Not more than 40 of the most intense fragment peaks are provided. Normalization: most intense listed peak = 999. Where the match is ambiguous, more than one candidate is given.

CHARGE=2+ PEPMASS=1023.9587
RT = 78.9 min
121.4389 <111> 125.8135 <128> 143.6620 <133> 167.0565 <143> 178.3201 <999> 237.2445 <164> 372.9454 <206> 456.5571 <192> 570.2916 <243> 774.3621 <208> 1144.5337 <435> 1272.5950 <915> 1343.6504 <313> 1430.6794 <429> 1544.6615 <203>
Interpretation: GWANGMSAGAGNGAAGFEFFK, good
PTMs: none
Molecular formula: C92H127N25O27S
Error: -1.2 ppm
Observed mass: 2045.903 Da
Order not fixed by the main ion series: G1-M6, G9-A10, G11-F17, E18-K21
Matched peaks:
* 1272.5950 = y_13
* 1144.5337 = y_11
* 1430.6794 = y_15
* 1343.6504 = y_14
* 570.2916 = y_4
* 1544.6615 = y_16-NH3

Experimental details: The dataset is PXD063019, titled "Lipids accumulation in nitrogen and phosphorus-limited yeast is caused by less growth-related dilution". Species in the dataset: Yarrowia lipolytica and Rhodotorula toruloides. The sample: strain: IFO0880; material: cells; method: label-free data-dependent acquisition, Orbitrap Fusion Lumos. Digestion protease: trypsin. Acquired with HCD fragmentation.